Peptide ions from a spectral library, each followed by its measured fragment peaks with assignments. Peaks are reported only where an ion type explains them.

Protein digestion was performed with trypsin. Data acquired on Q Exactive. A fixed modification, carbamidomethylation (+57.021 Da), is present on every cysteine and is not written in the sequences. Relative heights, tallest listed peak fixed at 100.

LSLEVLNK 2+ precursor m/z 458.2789
102.06 4 immonium E
129.10 58 y1-H2O
130.09 16 y1-NH3
147.11 21 y1
173.13 100 a2
183.11 22 b2-H2O
185.16 23 VL-CO internal
200.14 8 LN-CO internal
201.12 81 b2
211.11 7 EV-H2O internal
213.16 17 VL internal
215.14 18 LE-CO internal
228.13 22 LN internal
229.12 23 EV internal
243.13 44 LE internal
244.13 18 y2-NH3
261.15 76 y2
296.20 9 b3-H2O
312.16 9 SLE-H2O internal
324.19 4 LEV-H2O internal
327.20 5 VLN internal
330.17 46 SLE internal
342.20 26 LEV internal
357.21 9 y3-NH3
374.24 50 y3
429.23 21 SLEV internal
473.31 26 y4
584.34 4 y5-H2O
602.35 24 y5
715.44 31 y6
802.46 33 y7
Confidence: very high, 99%